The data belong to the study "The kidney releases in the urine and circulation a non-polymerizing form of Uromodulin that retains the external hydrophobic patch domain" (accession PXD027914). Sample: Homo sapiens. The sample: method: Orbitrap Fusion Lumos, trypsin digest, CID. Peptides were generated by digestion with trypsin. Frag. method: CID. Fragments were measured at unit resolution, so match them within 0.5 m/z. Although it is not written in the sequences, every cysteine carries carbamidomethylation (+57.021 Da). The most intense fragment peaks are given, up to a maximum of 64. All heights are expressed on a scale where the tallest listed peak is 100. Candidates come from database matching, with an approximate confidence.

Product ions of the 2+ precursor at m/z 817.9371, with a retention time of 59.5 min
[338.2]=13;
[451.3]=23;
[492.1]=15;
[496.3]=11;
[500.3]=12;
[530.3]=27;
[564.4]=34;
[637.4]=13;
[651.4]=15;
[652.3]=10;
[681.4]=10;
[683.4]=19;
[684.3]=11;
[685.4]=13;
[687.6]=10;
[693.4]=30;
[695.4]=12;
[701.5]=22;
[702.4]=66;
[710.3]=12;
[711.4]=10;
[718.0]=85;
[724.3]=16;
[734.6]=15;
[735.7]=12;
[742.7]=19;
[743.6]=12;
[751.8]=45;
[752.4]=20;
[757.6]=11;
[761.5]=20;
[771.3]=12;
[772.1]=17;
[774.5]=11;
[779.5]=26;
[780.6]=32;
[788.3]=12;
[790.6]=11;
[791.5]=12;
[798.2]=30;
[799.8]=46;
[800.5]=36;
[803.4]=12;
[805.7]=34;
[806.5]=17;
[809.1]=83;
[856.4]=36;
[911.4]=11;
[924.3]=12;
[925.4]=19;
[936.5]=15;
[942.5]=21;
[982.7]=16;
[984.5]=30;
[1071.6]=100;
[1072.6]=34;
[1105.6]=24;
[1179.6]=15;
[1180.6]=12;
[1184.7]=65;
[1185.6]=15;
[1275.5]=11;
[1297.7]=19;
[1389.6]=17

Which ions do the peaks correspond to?
338.2 [b3] | 451.3 [b4] | 530.3 [y6] | 564.4 [b5] | 651.4 [b6] | 693.4 [y7] | 718.0 [y13++] | 761.5 [y14++ or b7-H2O] | 779.5 [b7] | 809.1 [precursor-H2O++] | 856.4 [y8] | 942.5 [b8] | 984.5 [y9] | 1071.6 [y10] | 1072.6 [y10 M+1] | 1105.6 [b9] | 1184.7 [y11] | 1185.6 [y11 M+1] | 1297.7 [y12] | 1389.6 [b13]

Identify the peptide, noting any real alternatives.
LSHLLSQYYGAGVAR
Probability: 0.99

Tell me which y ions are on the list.
y6, y7, y8, y9, y10, y11, y12 and y13.

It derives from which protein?
N-acetylmuramoyl-L-alanine amidase (PGLYRP2, Q96PD5), residues 296 to 310.